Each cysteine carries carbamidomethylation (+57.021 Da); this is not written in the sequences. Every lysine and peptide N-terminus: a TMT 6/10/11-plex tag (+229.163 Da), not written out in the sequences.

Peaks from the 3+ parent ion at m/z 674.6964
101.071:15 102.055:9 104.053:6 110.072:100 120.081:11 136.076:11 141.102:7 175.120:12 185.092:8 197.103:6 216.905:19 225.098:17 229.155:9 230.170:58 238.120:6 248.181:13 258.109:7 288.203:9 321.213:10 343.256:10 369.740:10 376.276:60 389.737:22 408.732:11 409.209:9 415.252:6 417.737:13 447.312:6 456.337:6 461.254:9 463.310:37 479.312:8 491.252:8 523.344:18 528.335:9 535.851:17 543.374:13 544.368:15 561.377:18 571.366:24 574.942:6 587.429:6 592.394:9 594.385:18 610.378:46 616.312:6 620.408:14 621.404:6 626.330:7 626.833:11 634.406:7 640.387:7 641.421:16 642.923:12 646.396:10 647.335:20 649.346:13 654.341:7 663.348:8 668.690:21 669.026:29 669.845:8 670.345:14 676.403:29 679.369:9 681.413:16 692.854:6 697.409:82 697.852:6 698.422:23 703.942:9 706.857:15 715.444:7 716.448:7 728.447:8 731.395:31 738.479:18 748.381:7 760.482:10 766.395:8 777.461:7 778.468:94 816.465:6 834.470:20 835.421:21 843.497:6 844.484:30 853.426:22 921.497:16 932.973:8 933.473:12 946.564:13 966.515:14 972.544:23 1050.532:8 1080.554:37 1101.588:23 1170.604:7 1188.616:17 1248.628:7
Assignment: LLDCLQESHSFSK
Chance of being right: 99%
Modifications: only the fixed ones
Mass error: +0.8 ppm
Share of listed intensity explained: 49%
Cleavages seen: 12 of 12
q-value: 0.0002
Source protein: Brefeldin A-inhibited guanine nucleotide-exchange protein 2 (Arfgef2, Q7TSU1)
Location: 1621-1633
Protein's organism: Rattus norvegicus
Measured neutral mass: 2021.067 Da
Stretches of unproven order: none
Marked peaks:
376.28  y1 +K
463.31  y2 +S
610.38  y3 +F
697.41  y4 +S
834.47  y5 +H
417.74  y5^2
921.50  y6 +S
461.25  y6^2
1050.53  y7 +E
343.26  b1 +L
456.34  b2 +L
571.37  b3 +D
731.40  b4 +C
844.48  b5 +L
972.54  b6 +Q
1101.59  b7 +E
1188.62  b8 +S
663.35  b9^2 +H
706.86  b10^2 +S
816.47  y5-H2O
408.73  y5-H2O^2
1170.60  b8-H2O
654.34  b9-H2O^2
697.85  b10-H2O^2
543.37  a3
668.69  prec-H2O^3
669.03  prec-NH3^3
197.10  SH-CO internal
225.10  SH internal
258.11  QE internal
101.07  Q immonium
102.06  E immonium
110.07  H immonium
120.08  F immonium
230.17  tag ion

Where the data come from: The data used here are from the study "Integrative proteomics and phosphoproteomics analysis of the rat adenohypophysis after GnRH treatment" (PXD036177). Taxon: Rattus norvegicus. Conditions of this sample: material: adenohypophysis; multiplexed conditions: negative control and GnRH (gonadorelin) treated. Enzymatic digestion was performed using trypsin. Tandem mass spectra were obtained on Q Exactive HF by means of HCD fragmentation.